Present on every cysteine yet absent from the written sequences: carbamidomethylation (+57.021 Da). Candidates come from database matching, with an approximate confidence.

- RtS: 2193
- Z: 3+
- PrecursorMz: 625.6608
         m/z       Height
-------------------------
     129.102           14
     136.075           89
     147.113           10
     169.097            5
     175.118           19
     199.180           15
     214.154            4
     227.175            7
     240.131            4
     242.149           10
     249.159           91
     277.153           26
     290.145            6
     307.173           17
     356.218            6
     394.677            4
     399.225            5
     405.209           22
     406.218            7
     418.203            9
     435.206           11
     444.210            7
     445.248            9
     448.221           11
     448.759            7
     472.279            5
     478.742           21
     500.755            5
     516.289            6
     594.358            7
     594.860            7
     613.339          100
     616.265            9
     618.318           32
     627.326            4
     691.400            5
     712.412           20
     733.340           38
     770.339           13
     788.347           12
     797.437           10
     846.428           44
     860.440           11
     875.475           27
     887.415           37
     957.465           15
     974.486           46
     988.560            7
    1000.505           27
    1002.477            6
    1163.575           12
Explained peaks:
175.118,y1 +R
445.248,y5
516.289,y6 +A
613.339,y7 +P
307.173,y7++
712.412,y8 +V
875.475,y9 +Y
988.560,y10 +I
616.265,b6
788.347,b8 +AT
394.677,b8++
887.415,b9 +V
444.210,b9++
1000.505,b10 +I
500.755,b10++
1163.575,b11 +Y
770.339,b8-H2O
435.206,b9-H2O++
169.097,int(PA)
240.131,int(PAA)
249.159,int(IY-CO)
277.153,int(IY)
136.075,immonium Y
Likeliest peptide: DRTGADATVIYVPAAGAAR
Confidence: confident, 99%
Modified residues: none
Theoretical neutral mass: 1873.9646 Da
Bonds covered: 9 of 18
Protein: Succinate--CoA ligase [ADP/GDP-forming] subunit alpha, mitochondrial (sucl-2, O02642)
Organism: Caenorhabditis elegans

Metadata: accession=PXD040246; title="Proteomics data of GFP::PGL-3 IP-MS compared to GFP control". Taxon: Caenorhabditis elegans. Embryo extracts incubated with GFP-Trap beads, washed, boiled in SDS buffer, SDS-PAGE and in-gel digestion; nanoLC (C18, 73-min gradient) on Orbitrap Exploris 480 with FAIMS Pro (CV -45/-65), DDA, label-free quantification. Sample conditions: material: embryos; treatment: heat stress (26 °C); extract: GFP-Trap immunoprecipitation. Protease: trypsin. Run on Orbitrap Exploris 480, fragmented with HCD.